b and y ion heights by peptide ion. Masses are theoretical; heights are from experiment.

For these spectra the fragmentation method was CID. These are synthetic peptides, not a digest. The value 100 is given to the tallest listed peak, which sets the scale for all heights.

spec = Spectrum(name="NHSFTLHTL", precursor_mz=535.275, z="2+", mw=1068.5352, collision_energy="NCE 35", m_z=[955.50, 938.45, 837.40, 818.44, 731.41, 700.34, 587.26, 584.34, 486.21, 483.29, 478.25, 469.73, 419.20, 370.21, 366.21, 339.14, 294.13, 252.11, 242.15, 233.15], RelativeIntensity=[1, 1, 22, 73, 24, 22, 5, 8, 4, 13, 38, 100, 60, 15, 1, 12, 1, 71, 1, 17], ann=["y8", "b8", "b7", "y7", "y6", "b6", "b5", "y5", "b4", "y4", "y8^2+", "b8^2+", "b7^2+", "y3", "y6^2+", "b3", "b5^2+", "b2", "y4^2+", "y2"])

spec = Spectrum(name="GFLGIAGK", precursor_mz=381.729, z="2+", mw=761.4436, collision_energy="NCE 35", m_z=[616.35, 559.32, 558.36, 488.29, 445.28, 388.26, 375.20, 353.22, 318.18, 279.68, 275.17, 205.10, 204.13, 147.11], RelativeIntensity=[2, 34, 100, 8, 69, 4, 3, 2, 38, 6, 10, 42, 5, 1], ann=["b7", "b6", "y6", "b5", "y5", "y4", "b4", "y7^2+", "b3", "y6^2+", "y3", "b2", "y2", "y1"])

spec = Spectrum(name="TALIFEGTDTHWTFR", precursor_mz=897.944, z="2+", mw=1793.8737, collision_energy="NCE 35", m_z=[1622.80, 1620.77, 1509.71, 1473.70, 1396.63, 1372.65, 1249.56, 1186.57, 1120.52, 1063.50, 1049.52, 962.45, 948.47, 847.42, 847.42, 833.44, 811.90, 755.36, 746.37, 737.35, 732.39, 698.82, 675.37, 625.28, 609.31, 560.76, 546.33, 532.25, 481.73, 423.24, 399.26, 322.19, 286.18], RelativeIntensity=[2, 5, 7, 5, 80, 18, 60, 20, 100, 18, 6, 26, 4, 44, 44, 8, 38, 42, 30, 2, 4, 38, 7, 6, 35, 4, 5, 1, 1, 20, 9, 5, 12], ann=["y13", "b14", "y12", "b13", "y11", "b12", "y10", "b11", "y9", "y8", "b10", "y7", "b9", "y6", "y14^2+", "b8", "y13^2+", "y12^2+", "y5", "b13^2+", "b7", "y11^2+", "b6", "y10^2+", "y4", "y9^2+", "b5", "y8^2+", "y7^2+", "y3", "b4", "y2", "b3"])

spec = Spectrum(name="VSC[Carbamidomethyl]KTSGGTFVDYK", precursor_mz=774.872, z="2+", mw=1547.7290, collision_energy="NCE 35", m_z=[1449.67, 1402.63, 1362.64, 1239.57, 1202.61, 1124.54, 1074.51, 1025.47, 973.46, 886.43, 878.40, 829.41, 777.36, 725.34, 720.33, 701.82, 681.82, 671.34, 663.31, 620.29, 601.81, 576.28, 537.76, 524.27, 513.24, 487.23, 475.23, 425.20, 415.21, 389.18, 360.67, 347.14, 310.18], RelativeIntensity=[1, 10, 3, 100, 16, 15, 97, 6, 61, 36, 5, 12, 1, 33, 8, 6, 52, 10, 13, 5, 6, 17, 1, 9, 2, 1, 13, 19, 1, 1, 1, 4, 59], ann=["y13", "b13", "y12", "b12", "y11", "b11", "y10", "b10", "y9", "y8", "b9", "y7", "b8", "y13^2+", "b7", "b13^2+", "y12^2+", "y5", "b6", "b12^2+", "y11^2+", "b5", "y10^2+", "y4", "b10^2+", "y9^2+", "b4", "y3", "y7^2+", "b8^2+", "b7^2+", "b3", "y2"])

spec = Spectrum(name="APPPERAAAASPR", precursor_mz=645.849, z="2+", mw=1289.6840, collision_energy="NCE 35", m_z=[1122.60, 1116.58, 1025.55, 1019.53, 932.49, 928.50, 861.46, 799.45, 790.42, 719.38, 643.35, 610.33, 572.32, 561.80, 510.27, 501.28, 492.25, 466.75, 431.23, 430.24, 400.23, 395.71, 363.20, 360.20, 359.20, 272.17, 266.15], RelativeIntensity=[13, 15, 43, 41, 22, 1, 23, 20, 13, 8, 2, 72, 28, 100, 2, 28, 22, 3, 6, 19, 66, 4, 2, 1, 16, 20, 2], ann=["y11", "b12", "y10", "b11", "b10", "y9", "b9", "y8", "b8", "b7", "y7", "y12^2+", "y6", "y11^2+", "b11^2+", "y5", "b5", "b10^2+", "b9^2+", "y4", "y8^2+", "b8^2+", "b4", "b7^2+", "y3", "y2", "b3"])

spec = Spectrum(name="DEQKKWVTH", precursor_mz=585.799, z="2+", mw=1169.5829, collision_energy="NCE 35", m_z=[1015.52, 926.52, 914.47, 815.40, 798.46, 670.37, 629.33, 542.27, 528.29, 508.26, 501.23, 463.76, 457.74, 408.21, 399.73, 373.14, 356.19, 335.69, 257.12, 245.08], RelativeIntensity=[100, 7, 60, 15, 44, 44, 17, 46, 58, 22, 12, 19, 7, 1, 3, 23, 23, 2, 46, 24], ann=["b8", "y7", "b7", "b6", "y6", "y5", "b5", "y4", "y8^2+", "b8^2+", "b4", "y7^2+", "b7^2+", "b6^2+", "y6^2+", "b3", "y3", "y5^2+", "y2", "b2"])

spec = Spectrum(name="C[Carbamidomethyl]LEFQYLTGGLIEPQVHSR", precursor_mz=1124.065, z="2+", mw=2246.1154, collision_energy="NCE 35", m_z=[1985.98, 1974.01, 1848.92, 1844.97, 1749.85, 1697.90, 1621.79, 1569.84, 1524.74, 1406.78, 1395.70, 1293.69, 1282.61, 1192.64, 1169.53, 1135.62, 1112.51, 1078.60, 1055.49, 1044.05, 1037.01, 993.49, 987.51, 965.52, 954.44, 922.99, 852.43, 849.45, 841.35, 785.42, 723.39, 678.29, 647.35, 626.34, 596.83, 568.31, 550.23, 498.28, 403.16, 399.21], RelativeIntensity=[3, 1, 2, 1, 1, 3, 1, 19, 16, 23, 12, 41, 13, 44, 8, 17, 1, 14, 8, 2, 1, 3, 6, 34, 8, 13, 59, 3, 10, 3, 100, 3, 1, 2, 1, 1, 4, 5, 5, 8], ann=["b17", "y17", "b16", "y16", "b15", "y15", "b14", "y14", "b13", "y13", "b12", "y12", "b11", "y11", "b10", "y10", "b9", "y9", "b8", "y18^2+", "b18^2+", "b17^2+", "y17^2+", "y8", "b7", "y16^2+", "y7", "y15^2+", "b6", "y14^2+", "y6", "b5", "y12^2+", "y5", "y11^2+", "y10^2+", "b4", "y4", "b3", "y3"])